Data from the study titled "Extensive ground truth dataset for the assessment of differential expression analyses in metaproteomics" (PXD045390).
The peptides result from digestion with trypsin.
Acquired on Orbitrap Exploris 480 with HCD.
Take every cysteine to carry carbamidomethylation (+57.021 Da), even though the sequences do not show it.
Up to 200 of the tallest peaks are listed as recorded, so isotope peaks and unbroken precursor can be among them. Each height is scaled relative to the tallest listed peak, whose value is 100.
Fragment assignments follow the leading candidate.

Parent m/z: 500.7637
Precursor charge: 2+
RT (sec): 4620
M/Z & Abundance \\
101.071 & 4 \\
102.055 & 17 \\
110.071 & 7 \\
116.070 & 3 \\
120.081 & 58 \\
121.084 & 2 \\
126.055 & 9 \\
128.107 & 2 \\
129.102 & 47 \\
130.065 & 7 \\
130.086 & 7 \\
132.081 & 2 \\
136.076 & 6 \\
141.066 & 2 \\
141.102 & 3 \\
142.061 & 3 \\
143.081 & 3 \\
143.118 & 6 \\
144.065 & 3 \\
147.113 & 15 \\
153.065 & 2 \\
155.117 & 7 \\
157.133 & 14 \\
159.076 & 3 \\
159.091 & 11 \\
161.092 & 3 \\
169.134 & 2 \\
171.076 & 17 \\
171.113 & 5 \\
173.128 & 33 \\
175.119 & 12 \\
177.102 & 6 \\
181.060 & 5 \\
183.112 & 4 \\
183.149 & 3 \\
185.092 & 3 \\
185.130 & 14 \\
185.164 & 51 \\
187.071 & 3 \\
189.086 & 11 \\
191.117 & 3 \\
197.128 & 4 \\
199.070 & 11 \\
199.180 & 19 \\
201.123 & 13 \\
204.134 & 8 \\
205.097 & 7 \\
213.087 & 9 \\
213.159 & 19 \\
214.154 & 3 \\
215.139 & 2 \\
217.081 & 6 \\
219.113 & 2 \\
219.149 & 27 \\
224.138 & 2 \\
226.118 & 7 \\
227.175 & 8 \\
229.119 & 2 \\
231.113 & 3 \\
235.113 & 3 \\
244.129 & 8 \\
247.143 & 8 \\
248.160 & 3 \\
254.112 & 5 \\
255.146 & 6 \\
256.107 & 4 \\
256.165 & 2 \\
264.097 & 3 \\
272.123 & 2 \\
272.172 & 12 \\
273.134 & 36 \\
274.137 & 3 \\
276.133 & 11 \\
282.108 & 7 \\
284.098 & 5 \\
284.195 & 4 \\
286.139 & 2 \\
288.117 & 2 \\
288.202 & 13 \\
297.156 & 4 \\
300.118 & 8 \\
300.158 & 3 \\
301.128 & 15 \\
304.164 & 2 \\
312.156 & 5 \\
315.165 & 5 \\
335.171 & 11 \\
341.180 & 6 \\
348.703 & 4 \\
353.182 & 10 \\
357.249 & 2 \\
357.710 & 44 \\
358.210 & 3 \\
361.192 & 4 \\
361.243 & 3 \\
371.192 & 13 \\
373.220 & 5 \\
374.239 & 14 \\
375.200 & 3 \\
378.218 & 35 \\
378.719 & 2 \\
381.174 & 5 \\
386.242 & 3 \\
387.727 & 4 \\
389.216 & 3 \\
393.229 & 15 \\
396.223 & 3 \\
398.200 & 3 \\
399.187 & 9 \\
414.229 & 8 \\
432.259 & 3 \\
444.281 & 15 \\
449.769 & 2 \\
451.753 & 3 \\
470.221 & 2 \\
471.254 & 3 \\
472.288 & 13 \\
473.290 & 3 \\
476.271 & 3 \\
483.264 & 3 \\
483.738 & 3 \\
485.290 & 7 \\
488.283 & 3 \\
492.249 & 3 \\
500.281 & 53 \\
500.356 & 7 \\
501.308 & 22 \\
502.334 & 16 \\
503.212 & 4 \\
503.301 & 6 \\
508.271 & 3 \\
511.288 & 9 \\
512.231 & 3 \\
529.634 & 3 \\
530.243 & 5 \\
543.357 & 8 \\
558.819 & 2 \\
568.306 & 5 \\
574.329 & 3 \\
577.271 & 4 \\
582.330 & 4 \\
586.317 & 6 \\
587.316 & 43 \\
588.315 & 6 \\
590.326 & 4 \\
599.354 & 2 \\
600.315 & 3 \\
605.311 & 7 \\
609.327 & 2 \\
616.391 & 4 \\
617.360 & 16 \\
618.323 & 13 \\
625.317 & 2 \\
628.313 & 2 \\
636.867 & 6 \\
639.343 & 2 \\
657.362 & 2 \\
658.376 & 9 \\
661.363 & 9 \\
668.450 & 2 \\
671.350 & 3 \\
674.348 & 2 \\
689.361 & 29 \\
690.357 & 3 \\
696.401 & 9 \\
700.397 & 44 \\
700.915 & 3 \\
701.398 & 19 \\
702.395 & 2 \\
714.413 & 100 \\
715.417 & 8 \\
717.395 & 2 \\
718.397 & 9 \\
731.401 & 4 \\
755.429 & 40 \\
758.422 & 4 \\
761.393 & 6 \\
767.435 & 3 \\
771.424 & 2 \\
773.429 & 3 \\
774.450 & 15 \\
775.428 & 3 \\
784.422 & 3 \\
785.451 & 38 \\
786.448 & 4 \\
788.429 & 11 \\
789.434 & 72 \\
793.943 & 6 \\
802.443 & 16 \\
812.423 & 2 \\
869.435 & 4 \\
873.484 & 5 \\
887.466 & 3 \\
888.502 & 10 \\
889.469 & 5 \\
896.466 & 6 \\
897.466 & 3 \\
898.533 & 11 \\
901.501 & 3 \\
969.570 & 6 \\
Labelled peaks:
159.091: imm W
175.119: y1
255.146: y2-NH3
272.172: y2
273.134: a2
274.137: a2 M+1
301.128: b2
373.220: y3
472.288: y4
473.290: y4 M+1
492.249: prec-NH3 2+
587.316: y5
588.315: y5 M+1
600.315: a5
628.313: b5
700.397: y6
701.398: y6 M+1
702.395: y6 M+2
Rank 1: NWIDVTPR
Probability: 90%
Chemical formula: C45H69N13O13 | Monoisotopic mass: 999.5138 Da | Error: -0.9 ppm | Bonds covered: 6 of 7 | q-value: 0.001 | Neutral mass: 999.513 Da | Residues whose order the peaks leave open: N1-W2